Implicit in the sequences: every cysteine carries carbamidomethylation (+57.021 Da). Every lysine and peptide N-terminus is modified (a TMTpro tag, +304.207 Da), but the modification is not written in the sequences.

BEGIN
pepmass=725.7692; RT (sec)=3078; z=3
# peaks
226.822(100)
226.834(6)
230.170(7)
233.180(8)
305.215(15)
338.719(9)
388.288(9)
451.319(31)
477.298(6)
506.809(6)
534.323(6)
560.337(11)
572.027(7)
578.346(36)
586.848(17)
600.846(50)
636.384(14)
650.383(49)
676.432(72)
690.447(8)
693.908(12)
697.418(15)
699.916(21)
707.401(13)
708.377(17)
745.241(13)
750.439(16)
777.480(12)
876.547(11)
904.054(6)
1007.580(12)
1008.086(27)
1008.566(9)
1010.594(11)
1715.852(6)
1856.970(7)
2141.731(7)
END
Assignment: KNEGYVVTPQK
Reliability: very strong
Theoretical neutral mass: 2174.2881 Da; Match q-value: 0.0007; Protein: Lon protease (lon, Q6MH16); Neutral mass: 2174.286 Da
What each peak is: 305.215 -> whole tag, 338.719 -> y3++, 451.319 -> y1+, 600.846 -> b5++, 650.383 -> b6++, 676.432 -> y3+, 699.916 -> b7++, 750.439 -> b8++, 777.480 -> y4+, 876.547 -> y5+

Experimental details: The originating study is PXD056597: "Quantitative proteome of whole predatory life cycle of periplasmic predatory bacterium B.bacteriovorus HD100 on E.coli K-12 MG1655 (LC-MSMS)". Sample origin: Bdellovibrio bacteriovorus HD100. Experimental condition: strain: HD100 and K-12 MG1655; material: cell pellet; genotype: wild type; medium: Ca/HEPES buffer. Cleavage enzyme: trypsin. Data were collected on Orbitrap Fusion Lumos.